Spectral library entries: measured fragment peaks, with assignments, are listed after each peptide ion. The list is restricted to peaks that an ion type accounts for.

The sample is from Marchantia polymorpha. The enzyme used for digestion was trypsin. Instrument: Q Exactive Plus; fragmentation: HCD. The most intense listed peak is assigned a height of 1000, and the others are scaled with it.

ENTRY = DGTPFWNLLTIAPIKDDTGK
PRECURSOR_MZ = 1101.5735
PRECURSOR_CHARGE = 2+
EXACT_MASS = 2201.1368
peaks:
[120.081, 102] imm. F; [129.103, 124] y1-H2O; [147.113, 131] y1;
[159.091, 65] imm. W; [204.134, 99] y2; [217.133, 181] internal PF-CO;
[245.129, 141] internal PF; [274.103, 72] b3; [305.181, 235] y3;
[339.241, 62] internal PIK; [414.215, 64] internal WNL; [420.209, 105] y4;
[431.209, 150] internal PFW; [500.215, 84] b5-H2O; [518.224, 74] b5;
[535.238, 176] y5; [545.247, 185] internal PFWN; [658.331, 205] internal PFWNL;
[663.332, 167] y6; [686.296, 106] b6-H2O; [704.306, 120] b6;
[771.422, 147] internal PFWNLL; [800.346, 64] b7-H2O; [801.322, 98] b7-NH3;
[818.342, 72] b7; [842.964, 211] y15++; [855.452, 118] y8-H2O;
[873.467, 851] y8; [913.424, 108] b8-H2O; [914.403, 67] b8-NH3;
[926.502, 105] y9-H2O; [931.428, 213] b8; [944.501, 996] y9;
[956.519, 140] y17-NH3++; [965.025, 1000] y17++; [1015.554, 76] y18++;
[1026.504, 114] b9-H2O; [1044.056, 126] y19++; [1044.526, 186] b9;
[1057.592, 386] y10; [1092.567, 274] p-H2O++; [1127.565, 122] b10-H2O;
[1140.615, 74] y11-H2O; [1145.557, 70] b10; [1158.633, 771] y11;
[1240.636, 101] b11-H2O; [1271.719, 734] y12; [1384.816, 301] y13;
[1498.849, 520] y14; [1684.914, 186] y15; [1929.036, 68] y17
How sure: 99%

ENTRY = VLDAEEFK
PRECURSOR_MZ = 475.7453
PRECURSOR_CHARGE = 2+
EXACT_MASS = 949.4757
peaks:
[102.055, 22] imm. E; [120.081, 120] imm. F; [129.102, 100] y1-H2O;
[130.086, 40] y1-NH3; [147.113, 112] y1; [159.076, 28] internal DA-CO;
[185.165, 1000] a2; [187.071, 79] internal DA; [201.087, 39] internal AE;
[201.123, 30] internal LD-CO; [213.159, 221] b2; [229.117, 40] internal LD;
[259.091, 65] internal EE; [276.169, 32] y2-H2O; [294.181, 335] y2;
[316.113, 130] internal DAE; [328.186, 33] b3; [330.128, 36] internal AEE;
[405.212, 99] y3-H2O; [423.222, 95] y3; [429.199, 15] internal LDAE;
[445.155, 189] internal DAEE; [534.256, 30] y4-H2O; [552.264, 84] y4;
[623.302, 228] y5; [720.324, 30] y6-H2O; [721.301, 26] y6-NH3;
[738.329, 974] y6; [833.407, 14] y7-H2O; [851.413, 387] y7
How sure: 99%

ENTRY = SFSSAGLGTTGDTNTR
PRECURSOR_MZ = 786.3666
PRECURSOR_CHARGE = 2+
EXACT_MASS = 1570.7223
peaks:
[120.080, 66] imm. F; [143.118, 21] internal GL-CO; [171.112, 22] internal GL;
[175.118, 66] y1; [207.112, 311] a2; [216.097, 28] internal TN;
[235.107, 230] b2; [276.166, 19] y2; [303.130, 50] internal SSAG;
[304.129, 76] b3-H2O; [322.140, 75] b3; [329.182, 28] internal SAGL;
[390.207, 24] y3; [391.161, 63] b4-H2O; [462.195, 67] b5-H2O;
[480.208, 27] b5; [491.259, 146] y4; [509.249, 20] y10-H2O++;
[518.257, 22] y10++; [519.218, 106] b6-H2O; [537.229, 33] b6;
[537.760, 23] y11-H2O++; [606.280, 46] y5; [632.299, 52] b7-H2O;
[650.313, 28] b7; [660.313, 50] y14-H2O++; [663.305, 143] y6;
[764.352, 187] y7; [777.361, 39] p-H2O++; [865.396, 210] y8;
[904.412, 95] y9-H2O; [905.401, 23] y9-NH3; [922.420, 1000] y9;
[1035.509, 162] y10; [1074.515, 67] y11-H2O; [1092.525, 539] y11;
[1163.565, 143] y12; [1250.591, 105] y13; [1337.634, 112] y14
How sure: 99%

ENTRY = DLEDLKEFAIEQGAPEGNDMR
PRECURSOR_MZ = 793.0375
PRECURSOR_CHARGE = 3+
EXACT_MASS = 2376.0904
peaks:
[101.071, 70] imm. Q; [102.055, 79] imm. E; [120.081, 52] imm. F;
[129.066, 50] internal GA; [175.118, 59] y1; [186.087, 217] internal QG;
[199.107, 41] internal PE-CO; [201.123, 219] a2; [215.138, 53] internal LE-CO;
[227.102, 57] internal PE; [229.117, 113] b2; [240.097, 129] internal EQ-H2O;
[243.133, 48] internal LE; [257.123, 43] internal QGA; [258.107, 55] internal EQ;
[297.118, 105] internal EQG-H2O; [306.158, 257] y2; [315.130, 45] internal EQG;
[358.160, 45] b3; [409.675, 374] y7++; [445.194, 34] y8++;
[473.186, 84] b4; [476.250, 52] internal KEFA; [513.193, 58] internal PEGND;
[528.728, 29] y10-H2O++; [531.260, 28] b9++; [558.275, 29] a5;
[586.269, 66] b5; [592.245, 143] y5; [652.326, 25] b11++;
[721.291, 75] y6; [744.861, 118] b13++; [801.314, 31] y7-NH3;
[818.343, 1000] y7; [843.407, 48] b7; [889.378, 75] y8;
[946.396, 251] y9; [990.474, 65] b8; [1057.438, 40] y10-NH3;
[1061.510, 179] b9; [1074.458, 70] y10; [1174.593, 104] b10;
[1203.501, 51] y11; [1285.627, 34] b11-H2O; [1303.639, 52] b11
How sure: 99%

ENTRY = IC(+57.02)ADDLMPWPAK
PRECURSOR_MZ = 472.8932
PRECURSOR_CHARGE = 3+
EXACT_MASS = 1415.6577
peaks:
[104.053, 802] imm. M; [129.102, 193] y1-H2O; [130.086, 103] y1-NH3;
[147.112, 285] y1; [169.096, 71] internal PA; [201.123, 77] y2-NH3;
[218.150, 135] y2; [229.118, 63] internal DL; [256.143, 123] internal PW-CO;
[274.121, 109] b2; [284.137, 204] internal PW; [297.189, 40] y3-H2O;
[299.670, 267] y5++; [315.201, 1000] y3; [344.143, 59] internal DDL;
[347.101, 144] internal C(+57.02)AD; [415.179, 61] internal MPW; [452.225, 45] internal PWPA;
[462.127, 163] internal C(+57.02)ADD; [501.281, 93] y4; [547.212, 105] a5;
[575.211, 309] b5; [598.332, 436] y5; [688.290, 52] b6
How sure: 99%

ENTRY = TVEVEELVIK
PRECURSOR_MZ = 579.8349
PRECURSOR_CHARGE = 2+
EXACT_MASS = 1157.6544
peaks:
[102.055, 22] imm. E; [129.102, 55] y1-H2O; [130.086, 29] y1-NH3;
[147.113, 70] y1; [173.128, 1000] a2; [183.113, 42] b2-H2O;
[201.123, 335] b2; [211.107, 16] internal VE-H2O; [229.118, 45] internal VE;
[259.092, 26] internal EE; [260.196, 70] y2; [312.155, 12] b3-H2O;
[330.165, 82] b3; [340.149, 16] internal EVE-H2O; [342.202, 18] internal ELV;
[354.166, 13] internal EEL-H2O; [358.160, 27] internal EVE; [359.264, 54] y3;
[372.176, 43] internal EEL; [471.242, 53] internal VEEL; [472.348, 43] y4;
[487.202, 31] internal EVEE; [601.390, 47] y5; [712.418, 18] y6-H2O;
[730.432, 110] y6; [829.500, 133] y7; [940.534, 54] y8-H2O;
[958.543, 317] y8; [1057.610, 11] y9
How sure: 99%